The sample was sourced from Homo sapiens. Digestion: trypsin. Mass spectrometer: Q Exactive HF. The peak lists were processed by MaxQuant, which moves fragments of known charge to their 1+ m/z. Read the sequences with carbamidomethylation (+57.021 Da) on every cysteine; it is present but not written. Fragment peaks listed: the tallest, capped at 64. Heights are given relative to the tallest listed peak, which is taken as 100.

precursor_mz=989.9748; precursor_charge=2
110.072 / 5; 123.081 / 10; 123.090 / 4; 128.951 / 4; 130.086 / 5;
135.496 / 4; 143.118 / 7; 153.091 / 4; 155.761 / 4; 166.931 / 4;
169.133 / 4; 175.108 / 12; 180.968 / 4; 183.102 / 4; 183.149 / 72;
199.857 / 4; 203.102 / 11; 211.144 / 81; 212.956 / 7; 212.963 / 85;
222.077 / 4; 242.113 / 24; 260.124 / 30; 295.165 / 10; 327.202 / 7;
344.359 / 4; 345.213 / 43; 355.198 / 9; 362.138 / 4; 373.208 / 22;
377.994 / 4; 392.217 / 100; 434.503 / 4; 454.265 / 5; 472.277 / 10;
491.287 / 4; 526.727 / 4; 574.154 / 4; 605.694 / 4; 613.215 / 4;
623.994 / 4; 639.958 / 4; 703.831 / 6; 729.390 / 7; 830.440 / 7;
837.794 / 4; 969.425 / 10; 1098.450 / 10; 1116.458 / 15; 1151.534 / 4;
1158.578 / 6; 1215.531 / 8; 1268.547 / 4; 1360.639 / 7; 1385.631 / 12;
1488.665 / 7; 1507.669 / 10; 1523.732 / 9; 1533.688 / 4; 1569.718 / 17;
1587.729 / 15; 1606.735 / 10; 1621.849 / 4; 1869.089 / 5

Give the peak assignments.
m/z 110.072: Imm-H
m/z 175.108: a(2)
m/z 183.149: internal PI-28
m/z 203.102: b(2)
m/z 211.144: internal PI
m/z 242.113: b(3)-18
m/z 260.124: b(3)
m/z 295.165: y(2)
m/z 345.213: a(4)
m/z 355.198: b(4)-18
m/z 362.138: internal VM[+15.9949]D
m/z 373.208: b(4)
m/z 392.217: y(3)
m/z 454.265: b(5)-18
m/z 472.277: b(5)
m/z 491.287: y(4)
m/z 729.390: y(6)
m/z 830.440: y(7)
m/z 1158.578: y(11)
m/z 1360.639: y(13)
m/z 1488.665: b(15)
m/z 1507.669: y(14)
m/z 1523.732: b(16)-64
m/z 1569.718: b(16)-18
m/z 1587.729: b(16)
m/z 1606.735: y(15)

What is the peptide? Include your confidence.
TTGIVM[+15.9949]DSGDGVTHTVPIY
Confidence: 99%

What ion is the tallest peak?
m/z 392.217 represents y(3), namely the last 3 residues (PIY), charge 1+.